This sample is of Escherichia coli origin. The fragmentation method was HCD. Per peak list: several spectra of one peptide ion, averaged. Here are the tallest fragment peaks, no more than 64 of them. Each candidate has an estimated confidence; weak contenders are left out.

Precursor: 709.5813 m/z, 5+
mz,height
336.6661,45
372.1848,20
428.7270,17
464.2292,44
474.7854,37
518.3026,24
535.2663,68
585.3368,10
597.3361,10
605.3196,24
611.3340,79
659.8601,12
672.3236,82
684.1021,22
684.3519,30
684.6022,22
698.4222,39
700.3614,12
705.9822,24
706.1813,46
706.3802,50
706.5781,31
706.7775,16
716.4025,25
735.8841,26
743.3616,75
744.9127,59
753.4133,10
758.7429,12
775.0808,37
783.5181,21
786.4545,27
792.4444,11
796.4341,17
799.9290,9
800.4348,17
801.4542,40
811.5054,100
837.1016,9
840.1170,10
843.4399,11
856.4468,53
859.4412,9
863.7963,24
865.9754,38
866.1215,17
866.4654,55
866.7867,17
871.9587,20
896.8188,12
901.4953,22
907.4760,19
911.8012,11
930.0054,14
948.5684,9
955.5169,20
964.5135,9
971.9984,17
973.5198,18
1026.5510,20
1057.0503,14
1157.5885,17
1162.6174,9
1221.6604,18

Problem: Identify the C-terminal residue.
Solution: Arginine, R.

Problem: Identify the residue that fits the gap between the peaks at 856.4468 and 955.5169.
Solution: The match is valine (V): gap 99.0701, residue mass 99.0684.

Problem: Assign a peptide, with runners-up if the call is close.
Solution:
- RVIESLIHSGEPLGLEAGSKAELMAVLAHAGMTR | 0.99

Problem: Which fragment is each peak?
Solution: 336.6661 (y6++) | 372.1848 (y7++) | 428.7270 (y8++) | 464.2292 (y4) | 474.7854 (b8++) | 518.3026 (b9++) | 535.2663 (y5) | 585.3368 (b5) | 605.3196 (y18+++) | 611.3340 (b11++) | 659.8601 (b12++) | 672.3236 (y6) | 698.4222 (b6) | 700.3614 (y13++) | 705.9822 (prec-H2O^5) | 706.1813 (prec-NH3^5) | 706.3802 (prec-NH3^5 isotope) | 706.5781 (prec-NH3^5 2nd isotope) | 706.7775 (prec-NH3^5 3rd isotope) | 716.4025 (b13++) | 735.8841 (y14++) | 743.3616 (y7) | 744.9127 (b14++) | 758.7429 (b22+++) | 775.0808 (y23+++) | 783.5181 (a7) | 792.4444 (b15-H2O++) | 796.4341 (b23+++) | 799.9290 (y15++) | 801.4542 (b15++) | 811.5054 (b7) | 837.1016 (y25+++) | 840.1170 (b24+++) | 843.4399 (y16++) | 856.4468 (y8) | 863.7963 (b25+++) | 865.9754 (b16++) | 866.1215 (y26+++) | 866.4654 (b16++ isotope) | 871.9587 (y17++) | 896.8188 (b26+++) | 901.4953 (b17++) | 907.4760 (y18++) | 911.8012 (y27+++) | 930.0054 (b18++) | 948.5684 (b8) | 955.5169 (y9) | 964.5135 (b19-H2O++) | 971.9984 (y19++) | 973.5198 (b19++) | 1026.5510 (y10) | 1057.0503 (y21++) | 1157.5885 (y11) | 1221.6604 (b11)

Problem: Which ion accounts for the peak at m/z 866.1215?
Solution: m/z 866.1215: y26+++, the last 26 residues (SGEPLGLEAGSKAELMAVLAHAGMTR), charge 3+.